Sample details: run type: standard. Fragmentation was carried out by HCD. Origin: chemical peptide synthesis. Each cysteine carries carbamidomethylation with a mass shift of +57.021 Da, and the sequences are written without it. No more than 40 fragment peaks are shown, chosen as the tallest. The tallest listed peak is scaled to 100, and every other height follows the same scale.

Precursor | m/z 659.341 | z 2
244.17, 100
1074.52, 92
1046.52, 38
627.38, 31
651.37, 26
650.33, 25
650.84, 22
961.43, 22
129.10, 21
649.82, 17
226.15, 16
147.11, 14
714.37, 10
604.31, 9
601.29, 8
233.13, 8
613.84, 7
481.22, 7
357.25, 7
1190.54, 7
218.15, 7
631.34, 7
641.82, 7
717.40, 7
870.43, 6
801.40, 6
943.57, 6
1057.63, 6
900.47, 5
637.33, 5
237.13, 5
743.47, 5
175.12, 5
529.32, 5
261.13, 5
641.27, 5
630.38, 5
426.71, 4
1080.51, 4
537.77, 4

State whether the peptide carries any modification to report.
Nope.

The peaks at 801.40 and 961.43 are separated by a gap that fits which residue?
The difference is 160.03, which corresponds to cysteine (C) with carbamidomethylation, residue mass 160.03.

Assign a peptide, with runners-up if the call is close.
1. GGRCAVLSCLPK (99%)

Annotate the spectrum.
* 129.10 = y1-H2O
* 147.11 = y1
* 226.15 = y2-H2O
* 244.17 = y2
* 357.25 = y3
* 481.22 = b9²⁺
* 537.77 = b10²⁺
* 601.29 = b6
* 604.31 = y5
* 650.33 = prec-H2O²⁺
* 714.37 = b7
* 717.40 = y6
* 801.40 = b8
* 961.43 = b9
* 1046.52 = a10
* 1074.52 = b10

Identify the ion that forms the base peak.
m/z 244.17 is assigned as y2, that is, the last 2 residues (PK), charge 1+.

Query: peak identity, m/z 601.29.
Identity of m/z 601.29: b6 - the first 6 residues (GGRCAV), charge 1+.

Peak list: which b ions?
b6, b7, b8, b9 and b10.

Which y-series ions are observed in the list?
y1, y2, y3, y5 and y6.